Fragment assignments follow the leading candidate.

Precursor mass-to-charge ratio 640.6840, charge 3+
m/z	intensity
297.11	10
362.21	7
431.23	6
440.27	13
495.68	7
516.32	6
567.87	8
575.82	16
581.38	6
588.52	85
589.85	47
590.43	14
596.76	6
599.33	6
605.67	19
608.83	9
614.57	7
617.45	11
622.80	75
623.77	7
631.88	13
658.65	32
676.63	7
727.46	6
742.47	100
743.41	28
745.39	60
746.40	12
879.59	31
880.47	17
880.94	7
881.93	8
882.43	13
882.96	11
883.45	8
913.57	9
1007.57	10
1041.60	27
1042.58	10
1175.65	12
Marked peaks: [(362.21, "b1"), (440.27, "y8(2+)"), (516.32, "b3"), (588.52, "y11(2+)"), (589.85, "b9(2+)"), (599.33, "b4-H2O"), (617.45, "b4"), (727.46, "b5-H2O"), (742.47, "y7"), (743.41, "y7 isotope"), (745.39, "b5"), (746.40, "b5 isotope"), (879.59, "y8"), (880.47, "y8 isotope"), (913.57, "b7"), (1007.57, "y9"), (1041.60, "b8"), (1042.58, "b8 isotope"), (1175.65, "y11")]
Peptide matches:
1) [+304.2071]-GPGTQPAQHPANATLR, probability 0.90
PTMs: a TMTpro tag on the N-terminus; Monoisotopic mass: 1919.0298 Da; Precursor error: +0.2 ppm; Intensity explained: 63%; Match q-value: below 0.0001; Observed mass: 1919.030 Da; Order taken from the database: P2-G3, P6-A7, P10-R16

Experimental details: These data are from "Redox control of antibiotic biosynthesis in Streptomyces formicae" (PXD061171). Taxon: Streptomyces formicae. Recorded for this sample: material: whole-cell biomass; medium: SFM agar; time: 5 days growth. Peptides were produced with trypsin as the protease. The mass spectrometer used was Orbitrap Eclipse, with CID as the fragmentation method. Fragment masses are of low resolution, good to about 0.5 m/z.